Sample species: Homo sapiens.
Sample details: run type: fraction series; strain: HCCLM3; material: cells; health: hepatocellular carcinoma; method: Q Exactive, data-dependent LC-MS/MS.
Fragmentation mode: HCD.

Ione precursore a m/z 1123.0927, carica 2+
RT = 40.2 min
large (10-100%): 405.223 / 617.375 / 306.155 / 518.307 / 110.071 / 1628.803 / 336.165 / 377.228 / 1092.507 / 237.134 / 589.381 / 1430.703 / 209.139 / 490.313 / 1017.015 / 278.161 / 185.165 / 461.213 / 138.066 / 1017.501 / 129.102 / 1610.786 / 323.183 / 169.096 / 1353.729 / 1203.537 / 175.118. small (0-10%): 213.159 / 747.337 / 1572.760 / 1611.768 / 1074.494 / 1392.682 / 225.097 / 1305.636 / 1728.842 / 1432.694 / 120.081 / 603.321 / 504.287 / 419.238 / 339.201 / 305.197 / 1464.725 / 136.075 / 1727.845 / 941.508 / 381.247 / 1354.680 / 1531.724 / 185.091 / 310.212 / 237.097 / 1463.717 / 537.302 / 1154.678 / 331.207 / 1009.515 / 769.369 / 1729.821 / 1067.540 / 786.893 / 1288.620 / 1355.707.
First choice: IVPAHVPTPIQPTFGGATHSAF
How sure: probable
Elemental formula: C105H157N27O28; Calculated monoisotopic mass: 2244.1691 Da; Intensity explained: 72%; Measured neutral mass: 2244.171 Da
Fragment matches: y4 = 461.213 | y8 = 747.337 | y11 = 1092.507 | y14 = 1430.703 | y16 = 1628.803 | y20++ = 1017.015 | b2 = 213.159 | b3 = 310.212 | b4 = 381.247 | b5 = 518.307 | b6 = 617.375 | y11-H2O = 1074.494 | y12-NH3 = 1203.537 | y16-H2O = 1610.786 | y16-NH3 = 1611.768 | a2 = 185.165 | a5 = 490.313 | a6 = 589.381 | int PA = 169.096 | int HV-CO = 209.139 | int HS = 225.097 | int HV = 237.134 | int PAH = 306.155 | int PIQ = 339.201 | int VPAH = 405.223 | int PTPIQ = 537.302 | int PAHVPT = 603.321 | imm H = 110.071 | imm F = 120.081